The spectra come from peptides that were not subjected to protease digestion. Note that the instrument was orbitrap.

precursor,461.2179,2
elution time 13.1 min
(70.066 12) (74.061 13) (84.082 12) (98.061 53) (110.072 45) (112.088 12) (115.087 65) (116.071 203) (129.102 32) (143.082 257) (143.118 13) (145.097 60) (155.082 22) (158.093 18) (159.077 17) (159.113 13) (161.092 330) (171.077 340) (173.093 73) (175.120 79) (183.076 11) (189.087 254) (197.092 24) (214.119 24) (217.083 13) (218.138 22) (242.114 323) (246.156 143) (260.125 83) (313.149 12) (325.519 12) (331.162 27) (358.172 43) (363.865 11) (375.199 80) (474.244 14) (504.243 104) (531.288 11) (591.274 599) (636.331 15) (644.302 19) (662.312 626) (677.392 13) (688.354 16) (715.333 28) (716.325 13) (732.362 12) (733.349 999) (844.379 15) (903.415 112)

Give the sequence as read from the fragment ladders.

A neutral mass of 920.421 Da follows from the precursor at m/z 461.2179 with charge 2+.

With water plus a proton (19.018) as the starting point, the y ladder from the C-terminus reads:
y1 175.120: +156.102 = R
y2 246.156: +71.036 = A
y3 375.199: +129.043 = E
y4 504.243: +129.044 = E
y5 591.274: +87.031 = S
y6 662.312: +71.038 = A
y7 733.349: +71.037 = A
MH+ minus the last y ion: 188.08 = perhaps G + M, or S + T (order unknown)

The b series is read from the N-terminus and starts from a proton (1.007):
b2 189.087: +188.080 = perhaps G + M, or S + T (order unknown)
b3 260.125: +71.038 = A
b4 331.162: +71.037 = A

These singly charged ions give only part of the sequence: <gap 188.080>AASEEAR.

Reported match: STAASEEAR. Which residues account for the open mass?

Gap 188.080 -> ST (188.080)
The whole peptide comes to 920.420 Da, against 920.421 measured.

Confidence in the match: 99%
Interpreted peaks: 74.061: imm(T) | 112.088: imm(R-NH3) | 115.087: internal AA-CO | 143.082: internal AA | 145.097: internal TA-CO | 155.082: internal TA-H2O | 158.093: y1-NH3 | 159.077: internal AS | 161.092: a2 | 171.077: b2-H2O | 173.093: internal TA | 175.120: y1 | 189.087: b2 | 217.083: internal SE | 242.114: b3-H2O | 246.156: y2 | 260.125: b3 | 313.149: b4-H2O | 331.162: b4 | 358.172: y3-NH3 | 375.199: y3 | 504.243: y4 | 591.274: y5 | 644.302: y6-H2O | 662.312: y6 | 715.333: y7-H2O | 716.325: y7-NH3 | 733.349: y7